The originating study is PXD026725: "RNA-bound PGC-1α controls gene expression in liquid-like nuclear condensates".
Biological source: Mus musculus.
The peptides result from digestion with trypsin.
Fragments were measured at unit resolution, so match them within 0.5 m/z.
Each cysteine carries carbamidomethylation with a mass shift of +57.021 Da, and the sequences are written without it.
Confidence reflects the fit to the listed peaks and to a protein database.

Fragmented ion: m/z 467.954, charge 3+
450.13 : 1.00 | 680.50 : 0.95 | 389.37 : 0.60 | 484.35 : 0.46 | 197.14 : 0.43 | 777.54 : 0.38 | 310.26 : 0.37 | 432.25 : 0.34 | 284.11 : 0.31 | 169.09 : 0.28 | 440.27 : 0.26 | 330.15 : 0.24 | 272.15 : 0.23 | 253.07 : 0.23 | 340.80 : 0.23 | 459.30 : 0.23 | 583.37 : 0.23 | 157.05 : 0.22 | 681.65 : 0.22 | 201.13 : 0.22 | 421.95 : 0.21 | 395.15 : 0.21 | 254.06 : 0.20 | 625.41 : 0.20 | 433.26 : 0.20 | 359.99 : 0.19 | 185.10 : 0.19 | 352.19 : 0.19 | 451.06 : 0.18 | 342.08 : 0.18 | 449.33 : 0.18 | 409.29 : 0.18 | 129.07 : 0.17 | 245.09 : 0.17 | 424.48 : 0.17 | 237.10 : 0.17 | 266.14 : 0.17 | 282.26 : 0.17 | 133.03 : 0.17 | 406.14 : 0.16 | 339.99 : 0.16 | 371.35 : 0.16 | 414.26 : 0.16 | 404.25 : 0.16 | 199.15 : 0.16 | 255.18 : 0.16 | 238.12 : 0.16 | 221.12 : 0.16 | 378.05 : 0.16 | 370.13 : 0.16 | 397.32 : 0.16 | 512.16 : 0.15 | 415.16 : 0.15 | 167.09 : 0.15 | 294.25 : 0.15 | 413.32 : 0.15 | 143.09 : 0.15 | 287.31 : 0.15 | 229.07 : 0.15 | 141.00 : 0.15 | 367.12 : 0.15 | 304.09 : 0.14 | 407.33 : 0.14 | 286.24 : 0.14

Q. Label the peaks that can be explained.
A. a2 (201.13); b2 (229.07); y2 (272.15); y6++ (340.80); y3 (371.35); y7++ (389.37); b4 (413.32); y4 (484.35); y5 (583.37); b6 (625.41); y6 (680.50); y6 M+1 (681.65); y7 (777.54)

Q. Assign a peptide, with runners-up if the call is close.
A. VESPVLPPVLVPR - 0.99

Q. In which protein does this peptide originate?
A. Mothers against decapentaplegic homolog 5 (Smad5, P97454), residues 131 to 143 (other genes whose proteins hold it: 2).

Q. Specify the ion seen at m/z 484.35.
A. m/z 484.35 represents y4, namely the last 4 residues (LVPR), charge 1+.